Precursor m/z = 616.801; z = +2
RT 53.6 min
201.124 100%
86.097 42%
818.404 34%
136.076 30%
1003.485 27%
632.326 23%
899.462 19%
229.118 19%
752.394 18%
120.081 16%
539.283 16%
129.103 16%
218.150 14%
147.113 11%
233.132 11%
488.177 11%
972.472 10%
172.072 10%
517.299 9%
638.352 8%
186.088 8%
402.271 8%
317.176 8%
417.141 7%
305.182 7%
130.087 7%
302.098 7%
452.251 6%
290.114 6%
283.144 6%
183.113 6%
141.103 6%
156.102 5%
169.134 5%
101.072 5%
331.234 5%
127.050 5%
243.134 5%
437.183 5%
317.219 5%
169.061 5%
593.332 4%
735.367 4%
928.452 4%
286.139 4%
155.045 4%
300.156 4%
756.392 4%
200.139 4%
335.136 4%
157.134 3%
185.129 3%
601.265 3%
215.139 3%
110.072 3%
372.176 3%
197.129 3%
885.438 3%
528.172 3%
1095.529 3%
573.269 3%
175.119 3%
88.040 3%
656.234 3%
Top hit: DIGQWDDAIAK via the M+1 peak
Reliability: 0.90
Alternative assignments: M[Oxidation]LSEYFEGLK - 0.05
The fragments do not clearly separate these candidates.
Mods: none | Chemical formula: C54H82N14O19 | Calculated monoisotopic mass: 1230.5881 Da | Matched intensity: 58% | Residues the ladder does not order: D1-I2
Fragment matches under the best match:
86.097 → immonium L/I
88.040 → a_1
101.072 → immonium Q
129.103 → y_1-H2O
130.087 → y_1-NH3
147.113 → y_1
157.134 → int(AI-CO)
185.129 → int(AI)
186.088 → int(GQ)
200.139 → y_2-H2O
201.124 → a_2
218.150 → y_2
229.118 → b_2
286.139 → b_3
300.156 → int(DAI)
302.098 → int(DDA)
331.234 → y_3
402.271 → y_4
417.141 → int(WDD)
488.177 → int(WDDA)
517.299 → y_5
632.326 → y_6
818.404 → y_7
928.452 → y_8-H2O
1003.485 → y_9
Probable co-eluting peptide: GNYFNVSFGTK/2 at m/z 617.30, with b_2 172.072, y_3 305.182, b_3 335.136, y_4 452.251, y_5 539.283, y_6 638.352, y_7 752.394, y_8 899.462

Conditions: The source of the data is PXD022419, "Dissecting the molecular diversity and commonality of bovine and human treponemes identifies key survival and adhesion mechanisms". Sample conditions: organism: Treponema phagedenis; material: cell pellet. Digestion enzyme: trypsin. Which instrument? Q Exactive.